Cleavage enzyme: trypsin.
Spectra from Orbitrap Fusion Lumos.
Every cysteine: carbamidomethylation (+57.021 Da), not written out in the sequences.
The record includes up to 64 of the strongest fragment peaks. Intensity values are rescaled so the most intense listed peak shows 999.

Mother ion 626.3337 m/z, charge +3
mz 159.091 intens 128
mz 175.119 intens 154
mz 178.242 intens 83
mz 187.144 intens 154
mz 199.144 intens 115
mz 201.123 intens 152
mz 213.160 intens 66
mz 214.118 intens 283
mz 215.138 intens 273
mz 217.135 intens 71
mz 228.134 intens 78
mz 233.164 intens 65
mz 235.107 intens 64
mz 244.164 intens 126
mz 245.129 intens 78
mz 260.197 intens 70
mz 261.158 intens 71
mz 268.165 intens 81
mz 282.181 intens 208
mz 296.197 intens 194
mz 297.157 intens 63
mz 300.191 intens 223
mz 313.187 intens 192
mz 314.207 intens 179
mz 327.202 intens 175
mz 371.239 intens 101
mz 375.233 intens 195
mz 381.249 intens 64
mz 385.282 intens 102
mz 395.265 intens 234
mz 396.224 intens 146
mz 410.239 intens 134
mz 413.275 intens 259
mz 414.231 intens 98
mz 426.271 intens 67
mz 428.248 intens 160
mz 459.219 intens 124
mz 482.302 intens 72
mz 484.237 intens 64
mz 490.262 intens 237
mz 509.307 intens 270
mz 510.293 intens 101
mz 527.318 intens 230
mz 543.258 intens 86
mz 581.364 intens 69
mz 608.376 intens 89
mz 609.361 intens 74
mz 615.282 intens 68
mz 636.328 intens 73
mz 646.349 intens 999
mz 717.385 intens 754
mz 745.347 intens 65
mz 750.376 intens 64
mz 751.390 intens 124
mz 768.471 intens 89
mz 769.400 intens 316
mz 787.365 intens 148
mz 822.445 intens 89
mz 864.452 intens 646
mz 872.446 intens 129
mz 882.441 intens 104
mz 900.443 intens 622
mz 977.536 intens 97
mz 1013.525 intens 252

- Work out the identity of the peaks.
  175.119 y1, 375.233 y3, 490.262 y4, 646.349 y6, 717.385 y7, 864.452 y8, 977.536 y9, 882.441 y17 2+, 268.165 b3, 381.249 b4, 769.400 b8, 900.443 b9, 1013.525 b10, 751.390 b8-H2O, 872.446 a9, 201.123 int. IS, 217.135 int. MI-CO, 228.134 int. AGV, 233.164 int. IF-CO, 245.129 int. MI, 261.158 int. IF, 484.237 int. PGISE

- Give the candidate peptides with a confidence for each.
  LPGISETAMIFAGVDVTR
Probability: 99%

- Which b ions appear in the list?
  b3, b4, b8, b9 and b10.

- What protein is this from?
  succinate dehydrogenase (g.39763, A0A1B6EQ31, Cuerna arida), residues 93 to 110 (not unique: other genes encoding it, 3).

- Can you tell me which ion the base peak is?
  The ion y6 accounts for m/z 646.349: the last 6 residues (GVDVTR), charge 1+.

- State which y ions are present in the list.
  y1, y3, y4, y6, y7, y8, y9 and y17.